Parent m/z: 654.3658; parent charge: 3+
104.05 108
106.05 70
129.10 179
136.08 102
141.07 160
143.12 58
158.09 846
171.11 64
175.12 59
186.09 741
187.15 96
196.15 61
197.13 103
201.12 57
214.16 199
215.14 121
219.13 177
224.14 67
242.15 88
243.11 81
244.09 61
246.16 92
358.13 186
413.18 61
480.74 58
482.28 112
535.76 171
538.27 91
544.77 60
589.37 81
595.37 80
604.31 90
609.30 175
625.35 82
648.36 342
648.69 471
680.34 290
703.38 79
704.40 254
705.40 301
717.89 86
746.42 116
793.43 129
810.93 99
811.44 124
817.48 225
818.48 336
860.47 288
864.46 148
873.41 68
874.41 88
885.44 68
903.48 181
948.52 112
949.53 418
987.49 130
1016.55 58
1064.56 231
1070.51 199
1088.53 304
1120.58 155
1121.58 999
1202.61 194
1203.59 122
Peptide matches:
1. QIVEELKEKALAAYEAR [confident]
Modified residues: none | Calculated mass: 1960.0629 Da | Error: +6.4 ppm | Cleavages seen: 11 of 16 | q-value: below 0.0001 | Source protein: Protein translocase subunit SecA (secA, A0A1M6BYY3) | Position in protein: 727-743 | Order taken from the database: Q1-I2, E5-L6, K7-K9, Y14-E15
Fragment annotation:
- 136.08: imm Y
- 158.09: y1-NH3
- 175.12: y1
- 214.16: a2
- 224.14: b2-H2O
- 242.15: b2
- 246.16: y2
- 538.27: y4
- 609.30: y5
- 625.35: y11^2
- 648.36: precursor-H2O^3
- 648.69: precursor-NH3^3
- 680.34: y6
- 746.42: y13^2
- 793.43: y7
- 810.93: y14^2
- 811.44: y14^2+i
- 860.47: y15^2
- 864.46: y8

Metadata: Sample source (organism): Desulfofundulus sp. TPOSR. Sample details: strain: TPOSR (DSM 110707); genome: GCF_011393055.1; material: cells; treatment: lactate (20 mM) as electron donor; time: mid-exponential phase. Proteins were proteolysed with trypsin. The peptide ions were fragmented by HCD; the mass spectrometer was Orbitrap Exploris 480.